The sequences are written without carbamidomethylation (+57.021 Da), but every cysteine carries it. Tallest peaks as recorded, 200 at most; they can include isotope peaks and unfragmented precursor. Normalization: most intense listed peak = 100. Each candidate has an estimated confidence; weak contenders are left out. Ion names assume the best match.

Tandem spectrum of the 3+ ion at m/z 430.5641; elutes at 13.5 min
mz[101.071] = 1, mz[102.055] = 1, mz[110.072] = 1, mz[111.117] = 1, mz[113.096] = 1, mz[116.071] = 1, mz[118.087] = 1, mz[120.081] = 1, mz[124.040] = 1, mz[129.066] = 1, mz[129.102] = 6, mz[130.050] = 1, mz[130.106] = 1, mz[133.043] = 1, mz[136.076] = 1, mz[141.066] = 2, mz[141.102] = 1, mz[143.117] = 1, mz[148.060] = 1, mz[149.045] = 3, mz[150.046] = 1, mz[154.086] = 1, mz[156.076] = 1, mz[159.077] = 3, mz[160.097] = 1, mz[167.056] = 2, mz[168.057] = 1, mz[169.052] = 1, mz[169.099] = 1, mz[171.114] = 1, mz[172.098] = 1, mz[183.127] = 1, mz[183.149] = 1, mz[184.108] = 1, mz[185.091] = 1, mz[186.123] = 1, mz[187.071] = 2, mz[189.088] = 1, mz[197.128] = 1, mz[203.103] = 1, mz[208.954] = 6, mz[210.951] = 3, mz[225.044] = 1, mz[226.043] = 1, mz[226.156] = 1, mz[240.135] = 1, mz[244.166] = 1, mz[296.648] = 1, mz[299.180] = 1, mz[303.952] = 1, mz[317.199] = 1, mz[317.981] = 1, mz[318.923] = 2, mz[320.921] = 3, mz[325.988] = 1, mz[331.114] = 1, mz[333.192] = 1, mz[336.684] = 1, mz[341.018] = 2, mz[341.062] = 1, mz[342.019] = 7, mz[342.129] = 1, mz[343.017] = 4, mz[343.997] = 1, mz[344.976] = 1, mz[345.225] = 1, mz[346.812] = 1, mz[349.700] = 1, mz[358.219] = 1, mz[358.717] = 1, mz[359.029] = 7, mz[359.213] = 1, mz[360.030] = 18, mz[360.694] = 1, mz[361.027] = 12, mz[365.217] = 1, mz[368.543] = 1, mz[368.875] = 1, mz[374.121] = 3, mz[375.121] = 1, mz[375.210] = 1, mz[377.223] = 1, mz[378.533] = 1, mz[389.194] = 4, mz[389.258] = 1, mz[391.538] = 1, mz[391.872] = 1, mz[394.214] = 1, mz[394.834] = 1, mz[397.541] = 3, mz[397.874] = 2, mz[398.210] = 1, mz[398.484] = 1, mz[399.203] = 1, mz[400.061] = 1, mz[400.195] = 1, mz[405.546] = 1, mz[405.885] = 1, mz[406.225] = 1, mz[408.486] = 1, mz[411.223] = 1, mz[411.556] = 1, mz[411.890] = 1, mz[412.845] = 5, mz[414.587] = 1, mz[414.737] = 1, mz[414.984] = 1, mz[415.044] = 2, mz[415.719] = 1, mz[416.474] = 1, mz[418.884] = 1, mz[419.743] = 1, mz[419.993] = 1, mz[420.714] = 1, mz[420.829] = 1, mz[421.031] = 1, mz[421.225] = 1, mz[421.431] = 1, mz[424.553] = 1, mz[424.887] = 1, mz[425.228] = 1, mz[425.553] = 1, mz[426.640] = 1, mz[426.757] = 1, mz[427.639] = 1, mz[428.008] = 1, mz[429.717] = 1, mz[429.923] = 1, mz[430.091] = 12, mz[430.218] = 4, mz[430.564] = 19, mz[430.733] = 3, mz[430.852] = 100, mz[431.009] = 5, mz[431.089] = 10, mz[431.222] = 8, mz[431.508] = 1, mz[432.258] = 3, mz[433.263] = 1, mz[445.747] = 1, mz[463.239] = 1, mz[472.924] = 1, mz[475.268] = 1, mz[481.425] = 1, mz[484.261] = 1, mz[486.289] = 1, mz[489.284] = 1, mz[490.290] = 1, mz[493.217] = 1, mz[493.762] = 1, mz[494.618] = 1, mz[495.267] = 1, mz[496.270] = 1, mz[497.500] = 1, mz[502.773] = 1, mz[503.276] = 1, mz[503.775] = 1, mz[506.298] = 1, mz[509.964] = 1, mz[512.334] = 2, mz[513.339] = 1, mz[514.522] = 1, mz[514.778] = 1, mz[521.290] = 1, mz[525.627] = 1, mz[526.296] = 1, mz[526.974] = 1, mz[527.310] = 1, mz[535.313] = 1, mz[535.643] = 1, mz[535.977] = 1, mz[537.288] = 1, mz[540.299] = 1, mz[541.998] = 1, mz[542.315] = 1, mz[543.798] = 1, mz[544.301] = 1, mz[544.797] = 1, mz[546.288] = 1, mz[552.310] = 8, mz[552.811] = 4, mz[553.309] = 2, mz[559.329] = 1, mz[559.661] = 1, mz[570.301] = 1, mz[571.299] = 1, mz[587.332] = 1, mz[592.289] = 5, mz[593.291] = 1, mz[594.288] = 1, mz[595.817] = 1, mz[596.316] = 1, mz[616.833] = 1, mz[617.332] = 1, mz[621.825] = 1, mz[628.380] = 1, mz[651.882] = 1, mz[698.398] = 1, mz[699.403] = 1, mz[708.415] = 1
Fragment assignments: 118.087: y1, 345.225: y3, 432.258: y4, 592.289: y5, 296.648: y5 2+, 360.694: y6 2+, 445.747: y8 2+, 552.310: y10 2+, 368.543: y10 3+, 616.833: y11 2+, 411.556: y11 3+, 187.071: b2, 400.195: b4, 570.301: b6, 698.398: b7, 349.700: b7 2+, 543.798: y10-NH3 2+, 495.267: b5-H2O, 420.714: b8-H2O 2+, 159.077: a2, 424.887: p-NH3 3+, 430.564: p 3+, 102.055: E immonium, 133.043: C(cam) immonium, 368.875: y10 3+ isotope, 411.890: y11 3+ isotope, 433.263: y4 isotope, 544.301: y10-NH3 2+ isotope, 552.811: y10 2+ isotope, 553.309: y10 2+ 2nd isotope, 593.291: y5 isotope, 617.332: y11 2+ isotope, 699.403: b7 isotope
First choice: GEGRLGKCSARV
Probability correct: 99%
Other possibilities: none close
PTMs: only the fixed ones; Calculated mass: 1288.6670 Da; Source protein: Retinoic acid receptor responder protein 1 (RARRES1, P49788); Residues: 119-130; Organism: Homo sapiens; Measured neutral mass: 1288.670 Da

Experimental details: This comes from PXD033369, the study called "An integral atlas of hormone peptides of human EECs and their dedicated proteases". The specimen is from Homo sapiens. The sample: genotype: wild type. Keep in mind that nobody digested this sample with a protease before measuring it. MS used: Orbitrap Exploris 480.